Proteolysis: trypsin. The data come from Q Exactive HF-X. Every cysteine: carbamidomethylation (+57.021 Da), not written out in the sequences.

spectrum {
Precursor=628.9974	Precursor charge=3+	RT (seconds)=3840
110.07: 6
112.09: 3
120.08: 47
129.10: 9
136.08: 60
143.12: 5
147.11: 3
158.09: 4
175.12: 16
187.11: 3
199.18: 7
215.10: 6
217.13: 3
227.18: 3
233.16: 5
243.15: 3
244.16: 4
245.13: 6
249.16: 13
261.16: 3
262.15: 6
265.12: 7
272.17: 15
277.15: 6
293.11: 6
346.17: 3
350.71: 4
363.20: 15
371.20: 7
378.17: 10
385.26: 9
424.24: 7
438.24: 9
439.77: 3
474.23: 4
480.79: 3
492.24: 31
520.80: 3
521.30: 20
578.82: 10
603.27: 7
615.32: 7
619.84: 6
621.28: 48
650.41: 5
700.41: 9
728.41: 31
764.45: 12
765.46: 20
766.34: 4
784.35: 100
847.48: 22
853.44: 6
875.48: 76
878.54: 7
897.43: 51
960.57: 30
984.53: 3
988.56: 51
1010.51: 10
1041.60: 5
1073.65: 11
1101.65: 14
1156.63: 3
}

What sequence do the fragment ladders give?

From precursor m/z 628.9974 and charge 3+, the neutral mass comes to 1883.970 Da.

The y-ion series, read from the C-terminus, with a start of 19.018 (water plus a proton):
y1 175.12: +156.10 = R
y2 262.15: +87.03 = S
y3 363.20: +101.05 = T
y4 492.24: +129.04 = E
y5 621.28: +129.04 = E
y6 784.35: +163.07 = Y
y7 897.43: +113.08 = L/I
y8 1010.51: +113.08 = L/I
Difference between MH+ and the last y ion: 874.47 = a gap that this step does not resolve

We read the b series from the N-terminus, starting from a proton (1.007):
b2 215.10: +214.09 = a gap, perhaps D + V
b3 371.20: +156.10 = R
b5 615.32: +244.12 = a gap, perhaps F + P, or L/I + M
b6 728.41: +113.09 = L/I
b7 875.48: +147.07 = F
b8 988.56: +113.08 = L/I
b9 1101.65: +113.09 = L/I

The steps fix [214.09]R[244.12]LFLLYEETSR, where a mass stands for residues that they leave open. L stands for leucine or isoleucine, which have the same mass.

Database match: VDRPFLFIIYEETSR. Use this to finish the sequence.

214.09 = VD (calculated 214.095)
244.12 = PF (calculated 244.121)
The whole peptide comes to 1883.978 Da, against 1883.970 measured.

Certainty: near certain
Peak labels: 112.09 = immonium R-17, 120.08 = immonium F, 136.08 = immonium Y, 158.09 = y1-17, 175.12 = y1, 187.11 = a2, 199.18 = internal II-28, 215.10 = b2, 227.18 = internal II, 233.16 = internal FL-28, 245.13 = y2-17, 249.16 = internal IY-28, 261.16 = internal FL, 262.15 = y2, 265.12 = internal YE-28, 277.15 = internal IY, 293.11 = internal YE, 346.17 = y3-17, 363.20 = y3, 371.20 = b3, 438.24 = b7^2, 474.23 = y4-18, 492.24 = y4, 603.27 = y5-18, 615.32 = b5, 621.28 = y5, 700.41 = a6, 728.41 = b6, 766.34 = y6-18, 784.35 = y6, 847.48 = a7, 875.48 = b7, 897.43 = y7, 960.57 = a8, 988.56 = b8, 1010.51 = y8, 1073.65 = a9, 1101.65 = b9